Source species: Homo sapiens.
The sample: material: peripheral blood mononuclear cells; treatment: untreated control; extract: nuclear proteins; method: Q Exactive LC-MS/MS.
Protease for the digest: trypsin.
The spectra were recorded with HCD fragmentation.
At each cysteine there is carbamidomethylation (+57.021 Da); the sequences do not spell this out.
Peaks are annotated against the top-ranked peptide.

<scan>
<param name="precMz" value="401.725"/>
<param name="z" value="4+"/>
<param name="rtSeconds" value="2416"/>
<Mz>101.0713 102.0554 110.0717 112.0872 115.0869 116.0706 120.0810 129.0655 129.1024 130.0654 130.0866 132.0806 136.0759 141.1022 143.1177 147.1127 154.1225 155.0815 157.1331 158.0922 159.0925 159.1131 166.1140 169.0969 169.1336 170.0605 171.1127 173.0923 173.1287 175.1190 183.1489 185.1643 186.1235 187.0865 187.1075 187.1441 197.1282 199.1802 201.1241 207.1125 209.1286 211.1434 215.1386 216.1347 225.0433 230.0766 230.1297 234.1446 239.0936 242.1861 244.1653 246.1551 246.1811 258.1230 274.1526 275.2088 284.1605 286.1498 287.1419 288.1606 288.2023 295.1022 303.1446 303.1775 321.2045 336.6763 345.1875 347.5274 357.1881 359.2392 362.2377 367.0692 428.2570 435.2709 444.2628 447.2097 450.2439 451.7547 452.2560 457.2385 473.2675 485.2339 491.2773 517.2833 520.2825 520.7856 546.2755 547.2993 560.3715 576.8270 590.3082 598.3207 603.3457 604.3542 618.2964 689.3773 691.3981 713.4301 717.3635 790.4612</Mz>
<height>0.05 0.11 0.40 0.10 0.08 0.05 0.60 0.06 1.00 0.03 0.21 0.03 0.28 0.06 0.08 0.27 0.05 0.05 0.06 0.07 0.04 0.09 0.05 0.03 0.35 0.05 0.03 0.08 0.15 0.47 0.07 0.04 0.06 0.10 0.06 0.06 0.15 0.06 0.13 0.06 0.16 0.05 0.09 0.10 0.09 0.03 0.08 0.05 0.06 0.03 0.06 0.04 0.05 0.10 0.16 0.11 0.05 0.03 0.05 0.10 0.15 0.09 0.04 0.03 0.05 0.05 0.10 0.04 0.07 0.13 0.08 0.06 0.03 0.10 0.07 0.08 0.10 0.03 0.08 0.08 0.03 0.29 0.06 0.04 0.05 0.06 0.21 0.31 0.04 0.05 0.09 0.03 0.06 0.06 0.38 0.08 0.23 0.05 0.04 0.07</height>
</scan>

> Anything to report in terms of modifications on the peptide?
No reportable modification.

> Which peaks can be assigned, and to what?
y1 +K at 147.1127; y2 +K at 275.2088; y3 +S at 362.2377; y4 +E at 491.2773; y6 +SL at 691.3981; y7 +V at 790.4612; y8^2 +P at 444.2628; b3 +AER at 357.1881; b5 +FN at 618.2964; b6 +V at 717.3635; y1-18 at 129.1024; y1-17 at 130.0866; y4-18 at 473.2675; a2 at 173.0923; PVS internal at 284.1605; RFNV internal at 517.2833; immonium E at 102.0554; immonium R-17 at 112.0872; immonium F at 120.0810

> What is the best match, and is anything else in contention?
- AERFNVPVSLESKK - 0.99